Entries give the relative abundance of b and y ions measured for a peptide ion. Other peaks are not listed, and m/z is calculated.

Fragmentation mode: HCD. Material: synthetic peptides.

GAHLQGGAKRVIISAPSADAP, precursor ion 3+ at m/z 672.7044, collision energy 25
116.071|49.0 <y1>
187.108|10.0 <y2>
266.125|3.0 <b3>
379.209|3.0 <b4>
507.267|2.0 <b5>
557.257|1.0 <y6>
594.852|2.0 <b12++>
651.394|4.0 <b13++>
694.910|3.0 <b14++>
730.428|24.0 <b15++>
778.955|2.0 <b16++>
822.471|6.0 <b17++>
857.989|8.0 <b18++>
915.503|54.0 <b19++>
951.021|100.0 <b20++>

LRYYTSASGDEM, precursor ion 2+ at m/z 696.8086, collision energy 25
150.058|63.0 <y1>
270.192|14.0 <b2>
279.101|26.0 <y2>
394.128|7.0 <y3>
428.222|4.0 <b7++>
433.256|7.0 <b3>
451.149|10.0 <y4>
471.738|9.0 <b8++>
500.248|3.0 <b9++>
538.181|31.0 <y5>
557.762|37.0 <b10++>
596.319|34.0 <b4>
609.218|10.0 <y6>
622.283|30.0 <b11++>
640.267|2.0 <y11++>
784.399|30.0 <b6>
797.298|9.0 <y8>
855.436|100.0 <b7>
942.468|58.0 <b8>
960.362|2.0 <y9>
999.489|33.0 <b9>
1114.516|92.0 <b10>
1123.425|3.0 <y10>
1243.559|61.0 <b11>

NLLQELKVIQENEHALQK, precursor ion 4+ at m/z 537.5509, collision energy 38
138.089|25.3 <y2++>
147.113|98.6 <y1>
228.134|100.0 <b2>
275.171|54.9 <y2>
298.679|23.9 <y5++>
341.218|39.4 <b3>
363.201|1.4 <y6++>
388.255|66.2 <y3>
420.222|15.5 <y7++>
459.293|91.6 <y4>
479.600|11.3 <y12+++>
484.743|8.5 <y8++>
517.295|9.9 <y13+++>
548.773|26.8 <y9++>
560.309|2.8 <y14+++>
596.352|84.5 <y5>
602.995|4.2 <y15+++>
605.315|45.1 <y10++>
640.690|7.0 <y16+++>
654.849|31.0 <y11++>
718.896|35.2 <y12++>
725.394|29.6 <y6>
775.438|22.5 <y13++>
776.422|7.0 <b13++>
839.437|49.3 <y7>
839.960|18.3 <y14++>
903.989|5.6 <y15++>
968.480|59.1 <y8>
1096.538|39.4 <y9>
1209.622|52.1 <y10>
1308.691|26.8 <y11>
1436.786|2.8 <y12>

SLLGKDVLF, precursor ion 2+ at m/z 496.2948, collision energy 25
166.086|94.0 <y1>
201.123|74.0 <b2>
279.170|13.0 <y2>
314.207|10.0 <b3>
357.213|2.0 <b7++>
371.229|1.0 <b4>
396.237|15.0 <y7++>
413.755|2.0 <b8++>
452.779|2.0 <y8++>
499.324|3.0 <b5>
614.351|5.0 <b6>
621.361|3.0 <y5>
678.382|52.0 <y6>
713.419|57.0 <b7>
791.466|100.0 <y7>
826.503|53.0 <b8>

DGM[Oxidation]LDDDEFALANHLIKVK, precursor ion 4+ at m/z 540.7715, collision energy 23
147.113|2.0 <y1>
246.181|1.0 <y2>
320.091|12.0 <b3>
345.894|3.0 <y9+++>
369.573|6.0 <y10+++>
374.276|1.0 <y3>
418.596|19.0 <y11+++>
426.277|4.0 <y7++>
433.175|6.0 <b4>
461.795|28.0 <y8++>
487.360|2.0 <y4>
518.337|61.0 <y9++>
548.202|6.0 <b5>
553.856|100.0 <y10++>
576.637|3.0 <y15+++>
600.444|1.0 <y5>
614.332|8.0 <y16+++>
627.390|64.0 <y11++>
663.229|5.0 <b6>
663.343|2.0 <y17+++>
691.911|8.0 <y12++>
749.425|3.0 <y13++>
778.256|14.0 <b7>
806.938|3.0 <y14++>
864.452|3.0 <y15++>
907.299|25.0 <b8>
922.583|1.0 <y8>
1054.367|5.0 <b9>
1125.404|2.0 <b10>

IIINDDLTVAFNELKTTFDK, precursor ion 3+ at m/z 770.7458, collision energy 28
147.113|5.0 <y1>
227.175|68.0 <b2>
262.140|5.0 <y2>
340.259|6.0 <b3>
409.208|4.0 <y3>
510.256|4.0 <y4>
548.288|1.0 <y9++>
611.304|8.0 <y5>
657.340|8.0 <y11++>
684.356|3.0 <b6>
706.875|8.0 <y12++>
739.398|5.0 <y6>
757.398|16.0 <y13++>
813.940|10.0 <y14++>
852.483|3.0 <y7>
871.454|13.0 <y15++>
928.967|25.0 <y16++>
981.525|3.0 <y8>
985.989|54.0 <y17++>
1042.531|100.0 <y18++>
1095.568|7.0 <y9>
1099.073|9.0 <y19++>
1242.636|10.0 <y10>
1313.674|19.0 <y11>
1412.742|6.0 <y12>
1513.790|4.0 <y13>

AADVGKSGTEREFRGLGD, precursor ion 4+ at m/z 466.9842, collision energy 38
134.045|6.0 <y1>
143.081|20.0 <b2>
191.066|7.0 <y2>
258.108|6.0 <b3>
475.246|7.0 <y8++>
484.579|2.0 <y13+++>
503.587|6.0 <y14+++>
517.273|2.0 <y5>
536.609|6.0 <y15+++>
539.767|1.0 <y9++>
574.952|4.0 <y16+++>
590.291|3.0 <y10++>
598.631|2.0 <y17+++>
618.802|17.0 <y11++>
662.318|85.0 <y12++>
664.341|8.0 <y6>
726.365|15.0 <y13++>
754.876|100.0 <y14++>
793.384|3.0 <y7>
804.410|9.0 <y15++>
861.924|2.0 <y16++>

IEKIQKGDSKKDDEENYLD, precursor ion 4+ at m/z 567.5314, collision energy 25
134.045|18.0 <y1>
243.134|4.0 <b2>
247.129|6.0 <y2>
456.761|1.0 <b8++>
581.964|3.0 <b15+++>
619.978|48.0 <b16+++>
674.332|100.0 <b17+++>
712.027|12.0 <b18+++>
929.463|8.0 <b16++>
1010.995|6.0 <b17++>

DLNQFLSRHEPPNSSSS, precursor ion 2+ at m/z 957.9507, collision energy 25
229.118|1.0 <b2>
343.161|1.0 <b3>
471.220|3.0 <b4>
578.242|6.0 <y6>
618.288|3.0 <b5>
669.333|5.0 <b11++>
675.294|100.0 <y7>
731.372|2.0 <b6>
774.881|10.0 <b13++>
786.874|2.0 <y14++>
804.337|3.0 <y8>
818.404|6.0 <b7>
843.895|8.0 <y15++>
861.913|4.0 <b15++>
900.437|10.0 <y16++>
905.429|10.0 <b16++>
941.396|3.0 <y9>
974.505|4.0 <b8>
1097.497|2.0 <y10>
1111.564|8.0 <b9>
1184.529|4.0 <y11>
1240.607|44.0 <b10>
1297.613|3.0 <y12>
1337.660|1.0 <b11>

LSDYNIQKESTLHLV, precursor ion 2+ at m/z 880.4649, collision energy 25
201.123|2.0 <b2>
231.170|3.0 <y2>
316.150|8.0 <b3>
368.229|34.0 <y3>
479.214|4.0 <b4>
481.313|6.0 <y4>
582.361|4.0 <y5>
593.257|12.0 <b5>
641.362|6.0 <y11++>
669.393|11.0 <y6>
706.341|14.0 <b6>
722.893|22.0 <y12++>
765.383|100.0 <b13++>
780.407|10.0 <y13++>
798.436|8.0 <y7>
821.925|88.0 <b14++>
823.923|11.0 <y14++>
834.399|7.0 <b7>
926.531|14.0 <y8>
1054.589|20.0 <y9>
1091.537|6.0 <b9>
1167.673|7.0 <y10>
1178.569|2.0 <b10>
1279.616|3.0 <b11>
1281.716|7.0 <y11>
1392.701|17.0 <b12>

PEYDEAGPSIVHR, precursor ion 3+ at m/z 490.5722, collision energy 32
156.593|4.0 <y2++>
175.119|32.0 <y1>
206.127|5.0 <y3++>
227.103|42.0 <b2>
262.669|3.0 <y4++>
306.185|3.0 <y5++>
312.178|37.0 <y2>
354.711|52.0 <y6++>
383.222|21.0 <y7++>
390.166|13.0 <b3>
411.246|85.0 <y3>
418.741|6.0 <y8++>
483.262|2.0 <y9++>
505.193|38.0 <b4>
524.330|49.0 <y4>
540.775|3.0 <y10++>
611.362|100.0 <y5>
622.307|4.0 <y11++>
634.235|48.0 <b5>
686.828|2.0 <y12++>
705.273|8.0 <b6>
708.415|55.0 <y6>
762.294|16.0 <b7>
765.437|43.0 <y7>
836.474|14.0 <y8>
946.379|4.0 <b9>
965.516|6.0 <y9>
1080.543|5.0 <y10>

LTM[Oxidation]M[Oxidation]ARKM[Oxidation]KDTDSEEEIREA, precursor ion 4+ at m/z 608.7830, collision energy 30
215.139|25.0 <b2>
244.645|2.0 <y4++>
309.166|1.0 <y5++>
362.174|1.0 <b3>
373.688|3.0 <y6++>
375.199|39.0 <y3>
438.209|1.0 <y7++>
488.283|73.0 <y4>
490.896|8.0 <b12+++>
519.907|9.0 <b13+++>
562.921|21.0 <b14+++>
566.261|1.0 <y14+++>
570.290|2.0 <b9++>
605.936|15.0 <b15+++>
617.325|87.0 <y5>
627.804|2.0 <b10++>
641.974|2.0 <y16+++>
648.950|7.0 <b16+++>
690.986|6.0 <y17+++>
735.841|10.0 <b12++>
736.348|8.0 <b6>
738.678|3.0 <b18+++>
739.998|39.0 <y18+++>
746.368|100.0 <y6>
773.680|53.0 <y19+++>
779.357|12.0 <b13++>
781.692|2.0 <b19+++>
843.878|19.0 <b14++>
875.411|13.0 <y7>
908.400|9.0 <b15++>
962.443|14.0 <y8>
972.921|4.0 <b16++>
1077.469|2.0 <y9>
1178.517|3.0 <y10>

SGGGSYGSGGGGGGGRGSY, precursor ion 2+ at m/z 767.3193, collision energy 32
145.061|7.0 <b2>
182.081|3.0 <y1>
202.082|9.0 <b3>
259.104|16.0 <b4>
269.113|2.0 <y2>
326.135|2.0 <y3>
346.136|12.0 <b5>
482.236|3.0 <y4>
484.713|2.0 <y12++>
509.199|6.0 <b6>
513.223|2.0 <y13++>
539.257|6.0 <y5>
566.221|6.0 <b7>
594.755|6.0 <y14++>
596.279|11.0 <y6>
604.756|2.0 <b16++>
633.266|1.0 <b17++>
638.271|6.0 <y15++>
653.300|16.0 <y7>
666.782|3.0 <y16++>
676.782|1.0 <b18++>
695.293|6.0 <y17++>
710.322|22.0 <y8>
723.803|1.0 <y18++>
767.343|61.0 <y9>
824.365|52.0 <y10>
881.386|61.0 <y11>
968.418|91.0 <y12>
1025.439|100.0 <y13>
1188.503|23.0 <y14>
1208.504|2.0 <b16>
1275.535|10.0 <y15>
1332.556|4.0 <y16>
1389.578|3.0 <y17>

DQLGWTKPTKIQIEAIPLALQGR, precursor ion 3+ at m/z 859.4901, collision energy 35
175.119|5.0 <y1>
232.140|2.0 <y2>
244.093|62.0 <b2>
357.177|10.0 <b3>
360.199|3.0 <y3>
377.732|10.0 <y7++>
414.198|11.0 <b4>
473.283|3.0 <y4>
544.320|9.0 <y5>
600.278|4.0 <b5>
634.854|2.0 <b11++>
657.404|7.0 <y6>
698.883|2.0 <b12++>
701.325|3.0 <b6>
754.457|100.0 <y7>
819.946|1.0 <b14++>
855.465|3.0 <b15++>
867.541|11.0 <y8>
874.525|4.0 <y16++>
912.007|1.0 <b16++>
938.578|17.0 <y9>
989.096|2.0 <y18++>
1067.621|16.0 <y10>
1082.136|1.0 <y19++>
1110.647|5.0 <y20++>
1155.616|2.0 <b10>
1167.189|1.0 <y21++>
1180.705|8.0 <y11>
1268.700|1.0 <b11>
1308.763|4.0 <y12>
1421.848|1.0 <y13>